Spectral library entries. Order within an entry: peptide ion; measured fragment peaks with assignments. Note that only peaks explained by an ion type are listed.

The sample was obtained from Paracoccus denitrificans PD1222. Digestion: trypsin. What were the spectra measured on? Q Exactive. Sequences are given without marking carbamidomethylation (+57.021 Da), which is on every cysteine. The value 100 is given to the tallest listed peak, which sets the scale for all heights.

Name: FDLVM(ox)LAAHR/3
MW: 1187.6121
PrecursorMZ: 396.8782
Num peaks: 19
86.097 71 immonium L/I
88.040 6 immonium D
104.053 17 immonium M
110.072 13 immonium H
120.081 100 immonium F
175.119 23 y1
201.123 17 internal DL-CO
209.104 3 internal AH
229.117 12 internal DL
235.108 9 a2
263.103 6 b2
312.177 2 y2
328.187 3 internal DLV
376.188 3 b3
383.215 12 y3
454.252 17 y4
567.339 12 y5
650.371 13 y6-CH4SO
714.370 8 y6
Confidence in the match: high

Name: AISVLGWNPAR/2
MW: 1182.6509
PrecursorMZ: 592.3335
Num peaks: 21
86.097 100 immonium L/I
157.134 81 a2
159.092 6 immonium W
159.113 23 internal SV-CO
175.119 18 y1
185.129 47 b2
187.108 17 internal SV
254.150 43 b3-H2O
272.161 25 b3
282.181 6 internal ISV-H2O
300.190 7 internal ISV
326.181 10 y3-NH3
353.219 28 b4-H2O
371.229 11 b4
440.225 7 y4-NH3
457.253 14 y4
643.330 21 y5
700.353 87 y6
813.437 55 y7
912.505 9 y8
999.539 44 y9
Confidence in the match: high

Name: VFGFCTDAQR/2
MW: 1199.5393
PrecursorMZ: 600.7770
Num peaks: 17
84.045 5 immonium Q-NH3
101.072 16 immonium Q
120.081 100 immonium F
133.043 6 immonium C(cam)
175.119 21 y1
177.102 13 internal FG-CO
205.098 9 internal FG
219.149 58 a2
247.145 20 b2
304.165 15 b3
374.215 17 y3
489.241 7 y4
590.289 17 y5
750.316 26 y6
897.385 7 y7
954.410 57 y8
1101.482 6 y9
Confidence in the match: high

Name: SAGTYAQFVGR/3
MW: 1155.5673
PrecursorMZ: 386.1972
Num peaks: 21
84.045 53 immonium Q-NH3
101.072 36 immonium Q
120.081 100 immonium F
129.066 9 internal AG
131.082 49 a2
136.076 65 immonium Y
158.092 10 y1-NH3
159.077 29 b2
175.119 29 y1
200.103 8 internal AQ
215.114 15 y2-NH3
232.141 40 y2
299.135 17 b4-H2O
317.145 7 b4
331.209 47 y3
462.196 11 b5-H2O
478.278 54 y4
533.239 7 b6-H2O
589.310 31 y5-NH3
606.336 16 y5
677.371 11 y6
Confidence in the match: high